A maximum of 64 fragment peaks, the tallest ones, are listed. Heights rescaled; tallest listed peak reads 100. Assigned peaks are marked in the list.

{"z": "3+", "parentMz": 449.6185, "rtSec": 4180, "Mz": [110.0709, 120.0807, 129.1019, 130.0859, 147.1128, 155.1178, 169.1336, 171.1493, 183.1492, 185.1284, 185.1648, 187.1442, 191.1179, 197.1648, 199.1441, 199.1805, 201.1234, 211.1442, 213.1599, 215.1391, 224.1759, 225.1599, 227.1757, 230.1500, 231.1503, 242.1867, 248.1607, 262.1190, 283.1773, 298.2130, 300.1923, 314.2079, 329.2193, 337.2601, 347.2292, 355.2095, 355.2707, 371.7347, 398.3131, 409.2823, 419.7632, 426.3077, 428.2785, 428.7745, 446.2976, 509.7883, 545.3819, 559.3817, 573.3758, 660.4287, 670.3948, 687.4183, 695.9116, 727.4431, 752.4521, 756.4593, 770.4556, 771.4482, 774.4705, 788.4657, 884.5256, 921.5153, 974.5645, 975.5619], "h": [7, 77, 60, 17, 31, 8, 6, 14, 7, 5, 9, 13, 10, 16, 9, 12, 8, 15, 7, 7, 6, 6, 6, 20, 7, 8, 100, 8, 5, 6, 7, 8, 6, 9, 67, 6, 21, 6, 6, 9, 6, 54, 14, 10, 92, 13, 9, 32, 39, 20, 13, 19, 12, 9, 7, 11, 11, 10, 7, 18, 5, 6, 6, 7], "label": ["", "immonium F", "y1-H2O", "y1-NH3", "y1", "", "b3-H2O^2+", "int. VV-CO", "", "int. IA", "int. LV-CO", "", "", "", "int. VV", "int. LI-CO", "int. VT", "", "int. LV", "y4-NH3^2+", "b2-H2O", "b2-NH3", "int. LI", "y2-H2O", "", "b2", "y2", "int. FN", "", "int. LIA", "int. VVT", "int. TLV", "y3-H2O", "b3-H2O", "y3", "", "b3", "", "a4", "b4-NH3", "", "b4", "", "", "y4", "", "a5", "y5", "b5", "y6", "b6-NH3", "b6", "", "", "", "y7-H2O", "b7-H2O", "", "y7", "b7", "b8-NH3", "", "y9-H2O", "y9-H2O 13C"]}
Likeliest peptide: KLIAFNTLVVTK 99%
Bond coverage: 10 of 11 | Measured neutral mass: 1345.834 Da

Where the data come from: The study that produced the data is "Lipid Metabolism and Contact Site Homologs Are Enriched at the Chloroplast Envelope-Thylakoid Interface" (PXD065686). The sample derives from Lathyrus oleraceus. The sample: material: chloroplast membrane fraction; extract: sucrose gradient membrane fraction, in-gel tryptic digest. Protease used: trypsin. Instrument for these spectra: Orbitrap Eclipse.